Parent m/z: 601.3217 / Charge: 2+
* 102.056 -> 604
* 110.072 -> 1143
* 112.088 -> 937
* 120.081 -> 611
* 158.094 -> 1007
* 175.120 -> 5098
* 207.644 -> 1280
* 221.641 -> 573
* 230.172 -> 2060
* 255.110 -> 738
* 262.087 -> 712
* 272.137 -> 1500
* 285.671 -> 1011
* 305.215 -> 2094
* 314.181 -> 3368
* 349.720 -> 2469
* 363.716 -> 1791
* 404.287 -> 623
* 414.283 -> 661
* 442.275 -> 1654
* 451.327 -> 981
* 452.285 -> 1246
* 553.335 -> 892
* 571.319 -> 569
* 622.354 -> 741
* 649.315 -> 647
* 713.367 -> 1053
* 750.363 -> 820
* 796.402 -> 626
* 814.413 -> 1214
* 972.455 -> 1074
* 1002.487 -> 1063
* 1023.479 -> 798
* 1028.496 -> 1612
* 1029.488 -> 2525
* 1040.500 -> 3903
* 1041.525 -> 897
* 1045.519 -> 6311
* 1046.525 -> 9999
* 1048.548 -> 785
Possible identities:
1. [+304.2071]-FTC[+57.0215]TVNR | confident
Share of listed intensity explained: 26%
Bonds covered: 5 of 6
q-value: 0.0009
From protein: AP-1 complex subunit gamma-1 (Ap1g1, P22892)
Organism: Mus musculus
Measured neutral mass: 1200.629 Da
Order taken from the database: V5-N6
Peaks accounted for:
* 102.056 -> 604 "n/a"
* 110.072 -> 1143 "n/a"
* 112.088 -> 937 "immonium R-NH3"
* 120.081 -> 611 "immonium F"
* 158.094 -> 1007 "y1-NH3"
* 175.120 -> 5098 "y1"
* 207.644 -> 1280 "n/a"
* 221.641 -> 573 "n/a"
* 230.172 -> 2060 "n/a"
* 255.110 -> 738 "n/a"
* 262.087 -> 712 "n/a"
* 272.137 -> 1500 "y2-NH3"
* 285.671 -> 1011 "n/a"
* 305.215 -> 2094 "tag ion"
* 314.181 -> 3368 "n/a"
* 349.720 -> 2469 "n/a"
* 363.716 -> 1791 "n/a"
* 404.287 -> 623 "n/a"
* 414.283 -> 661 "n/a"
* 442.275 -> 1654 "n/a"
* 451.327 -> 981 "n/a"
* 452.285 -> 1246 "b1"
* 553.335 -> 892 "b2"
* 571.319 -> 569 "n/a"
* 622.354 -> 741 "n/a"
* 649.315 -> 647 "y5"
* 713.367 -> 1053 "b3"
* 750.363 -> 820 "y6"
* 796.402 -> 626 "b4-H2O"
* 814.413 -> 1214 "b4"
* 972.455 -> 1074 "n/a"
* 1002.487 -> 1063 "n/a"
* 1023.479 -> 798 "n/a"
* 1028.496 -> 1612 "n/a"
* 1029.488 -> 2525 "n/a"
* 1040.500 -> 3903 "n/a"
* 1041.525 -> 897 "n/a"
* 1045.519 -> 6311 "n/a"
* 1046.525 -> 9999 "n/a"
* 1048.548 -> 785 "n/a"

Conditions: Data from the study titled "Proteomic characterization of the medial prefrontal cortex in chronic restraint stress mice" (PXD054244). The sample comes from Mus musculus. Recorded for this sample: material: medial prefrontal cortex. Cleaved with trypsin. The measurements were made on Orbitrap Fusion Lumos.